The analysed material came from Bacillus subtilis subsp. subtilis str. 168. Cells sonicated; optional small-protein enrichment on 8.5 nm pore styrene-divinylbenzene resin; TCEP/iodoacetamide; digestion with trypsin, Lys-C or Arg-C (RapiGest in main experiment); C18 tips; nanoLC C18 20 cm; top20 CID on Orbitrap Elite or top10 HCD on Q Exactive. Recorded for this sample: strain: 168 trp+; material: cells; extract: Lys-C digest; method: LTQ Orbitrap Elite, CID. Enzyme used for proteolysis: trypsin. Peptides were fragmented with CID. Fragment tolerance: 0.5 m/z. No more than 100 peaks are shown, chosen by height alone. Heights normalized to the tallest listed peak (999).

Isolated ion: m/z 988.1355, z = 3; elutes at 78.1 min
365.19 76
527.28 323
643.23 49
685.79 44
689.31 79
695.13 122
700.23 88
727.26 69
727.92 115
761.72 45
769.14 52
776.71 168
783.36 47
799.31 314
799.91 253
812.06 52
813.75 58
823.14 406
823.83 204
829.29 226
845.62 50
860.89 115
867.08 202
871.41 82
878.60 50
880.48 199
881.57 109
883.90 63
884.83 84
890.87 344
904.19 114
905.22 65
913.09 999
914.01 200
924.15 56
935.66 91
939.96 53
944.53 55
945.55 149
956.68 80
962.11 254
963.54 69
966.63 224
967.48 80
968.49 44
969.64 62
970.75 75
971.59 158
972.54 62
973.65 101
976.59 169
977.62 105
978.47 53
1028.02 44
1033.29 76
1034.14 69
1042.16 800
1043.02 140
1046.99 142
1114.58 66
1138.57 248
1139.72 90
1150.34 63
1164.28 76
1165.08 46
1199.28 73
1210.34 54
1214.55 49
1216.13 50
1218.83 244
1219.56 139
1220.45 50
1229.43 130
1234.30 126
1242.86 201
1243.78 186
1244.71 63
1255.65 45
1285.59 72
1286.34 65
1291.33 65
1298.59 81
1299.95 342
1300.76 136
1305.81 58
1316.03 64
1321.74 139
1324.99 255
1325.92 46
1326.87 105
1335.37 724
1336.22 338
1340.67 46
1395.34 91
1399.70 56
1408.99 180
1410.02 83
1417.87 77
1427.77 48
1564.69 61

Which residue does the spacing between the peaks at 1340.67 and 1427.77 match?
The gap equals 87.10 and corresponds to serine (S), which has a residue mass of 87.03.

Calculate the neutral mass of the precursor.
The calculation (m/z − 1.00728) × 3 returns 2961.385 Da.

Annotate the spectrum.
365.19 -> y3 +AFK; 783.36 -> y7; 880.48 -> y8 +P; 1138.57 -> y10 +EE; 1340.67 -> y12 +SD; 1427.77 -> y13 +S; 1564.69 -> y14 +H; 860.89 -> y15++ +R; 1046.99 -> y18++ +EIE; 1218.83 -> y21++ +TNE; 1324.99 -> y23++ +PD; 935.66 -> y24+++ +R; 527.28 -> b5; 871.41 -> b8 +TNE; 700.23 -> b12++; 812.06 -> b14++ +HS; 913.09 -> b16++ +SD; 1042.16 -> b18++ +EE; 695.13 -> b18+++; 1164.28 -> b20++ +PF; 776.71 -> b20+++; 829.29 -> b22+++ +SA; 1299.95 -> b23++ +L; 867.08 -> b23+++; 1335.37 -> b24++ +A; 890.87 -> b24+++; 1408.99 -> b25++ +F; 904.19 -> b16-H2O++; 1234.30 -> b22-H2O++; 1242.86 -> b22++ or b11; 881.57 -> y8 13C; 1139.72 -> y10 13C

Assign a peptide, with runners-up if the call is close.
GTRPDTNEEIERHSSDEEPFSALAFK - very high

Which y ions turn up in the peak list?
y3, y7, y8, y10, y12, y13, y14, y15, y18, y21, y23 and y24.